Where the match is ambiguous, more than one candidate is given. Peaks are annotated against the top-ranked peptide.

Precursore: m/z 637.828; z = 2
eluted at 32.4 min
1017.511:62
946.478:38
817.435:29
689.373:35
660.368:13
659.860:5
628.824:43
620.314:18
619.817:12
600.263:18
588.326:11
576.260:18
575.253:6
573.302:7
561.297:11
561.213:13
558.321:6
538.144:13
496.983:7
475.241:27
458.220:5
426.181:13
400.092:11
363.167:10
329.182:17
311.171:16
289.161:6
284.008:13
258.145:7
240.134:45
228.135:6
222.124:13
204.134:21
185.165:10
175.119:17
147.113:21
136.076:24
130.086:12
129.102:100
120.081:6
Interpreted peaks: 175.119 -> y1, 289.161 -> y2, 475.241 -> y3, 588.326 -> y4, 689.373 -> y5, 817.435 -> y6, 946.478 -> y7, 1017.511 -> y8, 573.302 -> y9^2, 258.145 -> b2, 329.182 -> b3, 458.220 -> b4, 240.134 -> b2-18, 311.171 -> b3-18, 628.824 -> precursor-18^2
Interpretation: EKAEQTIWNR
Assignment confidence: high
Modifications: none; Bond coverage: 9 of 9; Species: Homo sapiens; Order taken from the database: none

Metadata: The sample originates from Homo sapiens. Digestion was done with trypsin. Fragmentation by HCD.